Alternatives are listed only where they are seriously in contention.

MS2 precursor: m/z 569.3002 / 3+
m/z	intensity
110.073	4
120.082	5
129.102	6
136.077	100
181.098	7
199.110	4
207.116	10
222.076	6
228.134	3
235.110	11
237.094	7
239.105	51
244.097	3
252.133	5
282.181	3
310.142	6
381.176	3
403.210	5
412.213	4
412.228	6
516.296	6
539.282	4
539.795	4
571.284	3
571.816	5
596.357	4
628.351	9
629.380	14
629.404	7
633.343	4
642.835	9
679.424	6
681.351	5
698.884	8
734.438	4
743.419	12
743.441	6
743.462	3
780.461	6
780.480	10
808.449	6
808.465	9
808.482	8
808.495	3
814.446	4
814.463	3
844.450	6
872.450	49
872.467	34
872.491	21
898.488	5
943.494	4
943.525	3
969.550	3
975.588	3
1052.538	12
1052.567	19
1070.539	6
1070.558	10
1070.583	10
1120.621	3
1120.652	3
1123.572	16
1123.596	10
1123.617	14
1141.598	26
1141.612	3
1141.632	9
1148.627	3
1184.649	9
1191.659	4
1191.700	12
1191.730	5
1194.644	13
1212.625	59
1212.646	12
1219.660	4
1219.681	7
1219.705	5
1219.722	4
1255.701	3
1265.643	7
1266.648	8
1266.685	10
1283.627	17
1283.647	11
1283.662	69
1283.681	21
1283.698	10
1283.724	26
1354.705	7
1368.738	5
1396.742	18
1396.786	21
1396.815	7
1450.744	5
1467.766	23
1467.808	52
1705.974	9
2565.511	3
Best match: VM[+15.9949]RIINEPTAAAIAYG
Certainty: 99%
Mods: oxidation on M2
Molecular formula: C75H124N20O23S
Calculated monoisotopic mass: 1704.8869 Da
Error: -4.8 ppm
Explained intensity: 41%
Cleavages seen: 11 of 15
Precursor neutral mass: 1704.879 Da
Fragment ions:
| m/z | ion |
|---|---|
| 239.105 | y2 |
| 310.142 | y3 |
| 403.210 | b3 |
| 516.296 | b4 |
| 629.380 | b5 |
| 743.419 | b6 |
| 872.467 | b7 |
| 1070.558 | b9 |
| 1141.598 | b10 |
| 1212.646 | b11 |
| 1283.681 | b12 |
| 1396.742 | b13 |
| 698.884 | b13^2 |
| 1467.808 | b14 |
| 679.424 | b6-CH4SO |
| 808.465 | b7-CH4SO |
| 1052.567 | b9-H2O |
| 1123.596 | b10-H2O |
| 1194.644 | b11-H2O |
| 1219.681 | b12-CH4SO |
| 1265.643 | b12-H2O |
| 1266.648 | b12-NH3 |
| 633.343 | b12-H2O^2 |
| 1450.744 | b14-NH3 |
| 1184.649 | a11 |
| 136.077 | imm. Y |

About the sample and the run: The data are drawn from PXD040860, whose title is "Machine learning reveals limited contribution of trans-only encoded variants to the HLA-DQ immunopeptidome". Source organism: Homo sapiens. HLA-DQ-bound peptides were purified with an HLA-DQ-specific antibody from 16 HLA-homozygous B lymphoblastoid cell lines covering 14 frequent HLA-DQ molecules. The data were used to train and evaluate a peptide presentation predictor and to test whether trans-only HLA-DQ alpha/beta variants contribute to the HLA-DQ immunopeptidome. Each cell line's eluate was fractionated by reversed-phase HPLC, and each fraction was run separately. Experimental condition: run type: fraction series; strain: IHW09090; material: HLA-homozygous B lymphoblastoid cells; medium: RPMI with 15% fetal bovine serum and sodium pyruvate; extract: HLA-DQ-bound peptides (SPVL3 antibody affinity eluate); fraction: RP-HPLC fraction 23. Note that the peptides were measured with no protease digestion. Run on TripleTOF 5600.